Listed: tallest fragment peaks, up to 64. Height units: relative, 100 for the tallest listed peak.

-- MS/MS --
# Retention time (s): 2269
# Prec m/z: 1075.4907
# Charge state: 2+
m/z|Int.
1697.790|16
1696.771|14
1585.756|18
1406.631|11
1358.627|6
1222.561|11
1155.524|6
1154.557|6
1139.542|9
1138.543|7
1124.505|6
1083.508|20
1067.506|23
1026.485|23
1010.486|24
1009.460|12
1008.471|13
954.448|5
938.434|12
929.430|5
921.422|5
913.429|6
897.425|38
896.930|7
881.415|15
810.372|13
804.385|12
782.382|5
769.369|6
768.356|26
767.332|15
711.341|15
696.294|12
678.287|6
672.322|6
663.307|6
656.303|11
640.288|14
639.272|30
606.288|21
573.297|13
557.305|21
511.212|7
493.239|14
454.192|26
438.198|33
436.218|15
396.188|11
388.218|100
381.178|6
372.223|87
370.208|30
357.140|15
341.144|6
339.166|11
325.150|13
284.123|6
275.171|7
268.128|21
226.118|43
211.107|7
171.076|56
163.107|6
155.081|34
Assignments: 226.12 int. GPA; 268.13 int. P[+15.9949]GP; 275.17 y3; 325.15 int. GPP[+15.9949]G; 339.17 int. P[+15.9949]GPA; 357.14 b4; 370.21 y4-H2O; 381.18 int. P[+15.9949]GPP[+15.9949]; 388.22 y4; 396.19 int. P[+15.9949]GPAG; 436.22 int. PP[+15.9949]GPA; 438.20 int. P[+15.9949]GPP[+15.9949]G; 454.19 b5; 493.24 int. PP[+15.9949]GPAG; 511.21 int. PP[+15.9949]GADG; 573.30 y6; 897.43 y20^2; 929.43 y10; 1008.47 y11-H2O; 1009.46 y11-NH3; 1026.49 y11; 1083.51 y12; 1124.51 b13; 1358.63 y15; 1696.77 y19
Call: GEP[+15.9949]GPP[+15.9949]GPAGFAGPP[+15.9949]GADGQP[+15.9949]GAK
Confidence: 0.65

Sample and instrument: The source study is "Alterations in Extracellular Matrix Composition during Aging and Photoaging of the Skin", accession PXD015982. Material from Homo sapiens was analysed. Sample details: material: skin, inner arm (sun-protected); extract: insoluble ECM fraction (CNBr digest). Cleaved with trypsin. What were the spectra measured on? LTQ Orbitrap Velos.